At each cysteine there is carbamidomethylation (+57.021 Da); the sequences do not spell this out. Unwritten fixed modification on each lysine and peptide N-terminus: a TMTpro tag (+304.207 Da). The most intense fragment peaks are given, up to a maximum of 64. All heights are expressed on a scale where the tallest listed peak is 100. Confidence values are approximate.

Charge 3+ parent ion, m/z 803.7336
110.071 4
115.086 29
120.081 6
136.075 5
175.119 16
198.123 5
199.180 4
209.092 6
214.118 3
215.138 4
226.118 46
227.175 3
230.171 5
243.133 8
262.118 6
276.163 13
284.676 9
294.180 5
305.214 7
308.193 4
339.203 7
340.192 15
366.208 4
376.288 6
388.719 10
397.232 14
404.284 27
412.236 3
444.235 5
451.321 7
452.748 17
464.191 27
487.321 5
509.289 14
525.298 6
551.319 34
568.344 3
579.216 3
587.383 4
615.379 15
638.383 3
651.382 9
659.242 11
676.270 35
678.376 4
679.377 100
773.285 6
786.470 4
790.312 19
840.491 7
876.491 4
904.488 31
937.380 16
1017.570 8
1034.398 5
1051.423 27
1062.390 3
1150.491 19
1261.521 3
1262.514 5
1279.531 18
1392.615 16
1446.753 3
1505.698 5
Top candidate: VM[+15.9949]QPQILEVNFNPDCER (prob. 99%)
PTMs: oxidation on M2
Monoisotopic mass: 2408.1789 Da
Share of listed intensity explained: 74%
Bond coverage: 14 of 16
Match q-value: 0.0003
Source protein: Tubulin--tyrosine ligase-like protein 12 (TTLL12, Q14166)
Location: 598-614
Precursor neutral mass: 2408.179 Da
Residues whose order the peaks leave open: P4-Q5, C15-E16
Ions assigned:
- imm F, 120.08
- y1, 175.12
- internal QP-CO, 198.12
- internal IL-CO, 199.18
- internal VN, 214.12
- internal LE-CO, 215.14
- internal QP, 226.12
- internal IL, 227.18
- internal LE, 243.13
- internal NF, 262.12
- intact tag, 305.21
- internal PQI, 339.20
- a1, 376.29
- b1, 404.28
- y3, 464.19
- b2-CH4SO, 487.32
- b2, 551.32
- y4, 579.22
- b3-CH4SO, 615.38
- a3, 651.38
- y5-NH3, 659.24
- y5, 676.27
- b3, 679.38
- y6-NH3, 773.29
- y6, 790.31
- b5-CH4SO, 840.49
- a5, 876.49
- b5, 904.49
- y7, 937.38
- b6, 1017.57
- y8-NH3, 1034.40
- y8, 1051.42
- y9, 1150.49
- y10-H2O, 1261.52
- y10-NH3, 1262.51
- y10, 1279.53
- y11, 1392.62
- y12, 1505.70

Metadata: The biological source of the sample is Homo sapiens. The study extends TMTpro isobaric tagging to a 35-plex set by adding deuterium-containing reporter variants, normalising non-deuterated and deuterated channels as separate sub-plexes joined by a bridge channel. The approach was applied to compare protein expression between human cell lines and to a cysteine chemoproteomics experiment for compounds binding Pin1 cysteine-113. Proteins were subjected to digestion with trypsin. Frag. method: HCD.